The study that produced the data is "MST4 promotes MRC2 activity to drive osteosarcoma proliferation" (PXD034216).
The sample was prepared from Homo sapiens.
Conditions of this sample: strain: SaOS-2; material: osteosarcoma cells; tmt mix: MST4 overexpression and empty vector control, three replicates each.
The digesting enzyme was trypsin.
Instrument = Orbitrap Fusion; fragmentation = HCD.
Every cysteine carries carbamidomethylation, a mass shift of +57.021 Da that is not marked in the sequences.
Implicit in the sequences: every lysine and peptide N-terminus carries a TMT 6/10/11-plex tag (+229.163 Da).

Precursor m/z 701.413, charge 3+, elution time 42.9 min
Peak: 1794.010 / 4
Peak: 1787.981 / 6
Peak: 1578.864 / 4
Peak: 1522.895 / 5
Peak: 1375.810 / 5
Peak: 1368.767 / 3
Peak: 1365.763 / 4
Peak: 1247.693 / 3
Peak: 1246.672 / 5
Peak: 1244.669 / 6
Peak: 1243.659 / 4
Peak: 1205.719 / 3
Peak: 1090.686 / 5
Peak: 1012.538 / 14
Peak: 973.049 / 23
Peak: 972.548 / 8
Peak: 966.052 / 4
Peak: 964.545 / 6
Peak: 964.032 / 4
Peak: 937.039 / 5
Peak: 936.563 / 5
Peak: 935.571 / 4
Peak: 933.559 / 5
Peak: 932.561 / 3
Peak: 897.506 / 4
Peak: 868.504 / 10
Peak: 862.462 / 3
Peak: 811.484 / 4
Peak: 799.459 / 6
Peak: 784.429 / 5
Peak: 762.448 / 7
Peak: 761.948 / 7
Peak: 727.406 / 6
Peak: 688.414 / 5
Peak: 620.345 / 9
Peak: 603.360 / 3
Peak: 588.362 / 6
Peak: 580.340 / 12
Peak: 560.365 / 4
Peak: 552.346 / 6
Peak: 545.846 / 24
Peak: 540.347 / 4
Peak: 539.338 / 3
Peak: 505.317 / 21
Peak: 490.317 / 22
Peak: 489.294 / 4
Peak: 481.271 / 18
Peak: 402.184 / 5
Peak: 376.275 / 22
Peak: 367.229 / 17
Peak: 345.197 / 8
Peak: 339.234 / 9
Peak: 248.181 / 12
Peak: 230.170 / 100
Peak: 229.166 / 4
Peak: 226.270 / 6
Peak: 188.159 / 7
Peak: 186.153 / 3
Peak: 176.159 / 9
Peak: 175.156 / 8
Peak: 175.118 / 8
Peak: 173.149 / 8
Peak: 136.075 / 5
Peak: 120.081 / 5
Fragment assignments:
376.275 y_1
505.317 y_2
620.345 y_3
1090.686 y_5
545.846 y_5++
1205.719 y_6
603.360 y_6++
1375.810 y_8
688.414 y_8++
1522.895 y_9
761.948 y_9++
811.484 y_10++
868.504 y_11++
367.229 b_1
481.271 b_2
580.340 b_3
727.406 b_4
784.429 b_5
897.506 b_6
1012.538 b_7
799.459 b_10++
339.234 a_1
552.346 a_3
120.081 immonium F
230.170 whole tag
762.448 y_9++ isotope
Putative IDs: {"HNVFGLDLKDEK": 0.99}
Modified residues: only the fixed ones
Formula: C87[13C]12H159N20[15N]3O26
Calculated monoisotopic mass: 2101.2140 Da
Share of listed intensity explained: 58%
Bonds covered: 10 of 11
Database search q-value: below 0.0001
Source protein: Probable ATP-dependent RNA helicase DDX10 (DDX10, Q13206)
Location: 641-652
Order taken from the database: L8-K9